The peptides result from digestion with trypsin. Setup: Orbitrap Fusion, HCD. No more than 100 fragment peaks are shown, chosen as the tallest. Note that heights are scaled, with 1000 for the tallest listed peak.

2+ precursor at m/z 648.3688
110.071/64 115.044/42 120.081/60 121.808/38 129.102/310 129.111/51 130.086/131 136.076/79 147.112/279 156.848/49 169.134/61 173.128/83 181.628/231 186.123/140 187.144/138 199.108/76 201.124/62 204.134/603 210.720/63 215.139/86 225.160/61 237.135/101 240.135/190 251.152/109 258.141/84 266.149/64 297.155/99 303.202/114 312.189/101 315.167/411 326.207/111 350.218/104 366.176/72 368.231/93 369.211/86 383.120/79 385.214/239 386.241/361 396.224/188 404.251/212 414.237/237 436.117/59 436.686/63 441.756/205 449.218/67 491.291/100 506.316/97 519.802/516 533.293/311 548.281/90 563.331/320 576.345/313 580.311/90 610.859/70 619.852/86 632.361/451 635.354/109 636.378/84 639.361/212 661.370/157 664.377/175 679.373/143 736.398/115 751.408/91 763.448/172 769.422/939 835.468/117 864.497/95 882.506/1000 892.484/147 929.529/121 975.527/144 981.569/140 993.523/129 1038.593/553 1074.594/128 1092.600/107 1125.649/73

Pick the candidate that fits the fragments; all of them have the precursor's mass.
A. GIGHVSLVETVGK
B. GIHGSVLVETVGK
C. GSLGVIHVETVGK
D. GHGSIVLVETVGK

Option C. Matched fragment ions of the b and y series: 12 for A, 12 for B, 24 for C and 12 for D.

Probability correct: 99%
Annotation: imm H (110.071) | y1-H2O (129.102) | y1-NH3 (130.086) | y1 (147.112) | internal SL-CO (173.128) | y2-H2O (186.123) | internal SL (201.124) | y2 (204.134) | internal HV (237.135) | b3-H2O (240.135) | internal IH (251.152) | b3 (258.141) | b4-H2O (297.155) | y3 (303.202) | b4 (315.167) | internal VIH (350.218) | internal HVE (366.176) | y7 2+ (385.214) | y4-H2O (386.241) | b5-H2O (396.224) | y4 (404.251) | b5 (414.237) | y8 2+ (441.756) | y9 2+ (491.291) | y10 2+ (519.802) | y5 (533.293) | y11 2+ (576.345) | y12-H2O 2+ (610.859) | y12 2+ (619.852) | y6 (632.361) | a7 (636.378) | precursor-H2O 2+ (639.361) | b7 (664.377) | y7-H2O (751.408) | b8 (763.448) | y7 (769.422) | y8-H2O (864.497) | y8 (882.506) | b9 (892.484) | b10-H2O (975.527) | y9 (981.569) | b10 (993.523) | y10 (1038.593) | b11-H2O (1074.594) | b11 (1092.600)